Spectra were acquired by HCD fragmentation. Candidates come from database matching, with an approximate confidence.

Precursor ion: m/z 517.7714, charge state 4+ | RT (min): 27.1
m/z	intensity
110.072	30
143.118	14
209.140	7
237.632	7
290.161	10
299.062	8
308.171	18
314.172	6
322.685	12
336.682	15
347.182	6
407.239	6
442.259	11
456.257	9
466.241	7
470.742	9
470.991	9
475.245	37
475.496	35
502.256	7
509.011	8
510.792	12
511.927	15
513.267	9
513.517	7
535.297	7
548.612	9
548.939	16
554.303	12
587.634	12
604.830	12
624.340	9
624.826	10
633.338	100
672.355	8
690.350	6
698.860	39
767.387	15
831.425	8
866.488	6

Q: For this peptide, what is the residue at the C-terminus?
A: Arginine, R.

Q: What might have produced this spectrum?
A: GLHVQHMGTSHGITRPSPR
Match confidence: confident, 99%
Not ruled out: none close

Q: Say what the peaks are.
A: 110.07 is imm(H), 143.12 is a2, 290.16 is b3-H2O, 308.17 is b3, 336.68 is b6++, 407.24 is b4, 442.26 is y8++, 456.26 is y4, 466.24 is y13+++, 475.25 is y17++++, 475.50 is y17++++ isotope, 510.79 is y9++, 511.93 is y14+++, 513.27 is parent-H2O++++, 513.52 is parent-NH3++++, 535.30 is b5, 554.30 is y10++, 587.63 is y16+++, 604.83 is y11++, 624.83 is y12-NH3++, 633.34 is y12++, 672.36 is b6, 690.35 is y13-NH3++, 698.86 is y13++, 767.39 is y14++, 831.43 is y15++, 866.49 is y8-NH3